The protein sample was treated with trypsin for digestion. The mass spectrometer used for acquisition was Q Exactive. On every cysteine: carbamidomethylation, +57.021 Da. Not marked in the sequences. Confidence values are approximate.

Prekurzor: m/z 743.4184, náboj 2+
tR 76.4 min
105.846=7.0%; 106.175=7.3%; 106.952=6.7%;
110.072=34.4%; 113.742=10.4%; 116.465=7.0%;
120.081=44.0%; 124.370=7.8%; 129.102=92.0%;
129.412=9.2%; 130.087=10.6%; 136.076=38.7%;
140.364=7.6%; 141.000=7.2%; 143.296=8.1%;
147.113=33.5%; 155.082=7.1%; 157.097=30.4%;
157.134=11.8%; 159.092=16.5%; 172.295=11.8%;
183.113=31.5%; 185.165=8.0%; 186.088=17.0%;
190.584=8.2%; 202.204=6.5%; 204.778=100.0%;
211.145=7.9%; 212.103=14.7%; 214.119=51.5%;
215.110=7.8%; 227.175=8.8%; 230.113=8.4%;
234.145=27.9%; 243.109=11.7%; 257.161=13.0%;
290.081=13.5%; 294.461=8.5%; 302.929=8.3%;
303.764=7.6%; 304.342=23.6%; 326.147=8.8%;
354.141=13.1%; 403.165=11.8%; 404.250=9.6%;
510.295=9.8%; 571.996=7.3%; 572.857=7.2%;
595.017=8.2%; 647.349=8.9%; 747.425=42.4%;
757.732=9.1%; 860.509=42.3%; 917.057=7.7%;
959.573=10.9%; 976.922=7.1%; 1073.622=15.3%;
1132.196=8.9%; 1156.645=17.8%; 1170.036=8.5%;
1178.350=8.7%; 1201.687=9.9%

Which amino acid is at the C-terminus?
It is lysine (K).

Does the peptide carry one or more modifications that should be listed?
No, nothing to report.

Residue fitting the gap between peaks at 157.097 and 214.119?
The spacing comes out at 57.022. That corresponds to glycine (G), residue mass 57.021.

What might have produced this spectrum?
GVGAGANVLTELAVSK
Reliability: firm, 99%

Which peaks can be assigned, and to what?
129.102 [a2], 214.119 [b3], 747.425 [y7], 860.509 [y8], 147.113 [y1], 157.097 [b2], 234.145 [y2], 186.088 [int. GAG], 1073.622 [y10], 243.109 [int. GAN], 959.573 [y9], 130.087 [y1-NH3], 1201.687 [y12], 404.250 [y4]

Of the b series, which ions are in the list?
b2 and b3.

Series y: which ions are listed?
y1, y2, y4, y7, y8, y9, y10 and y12.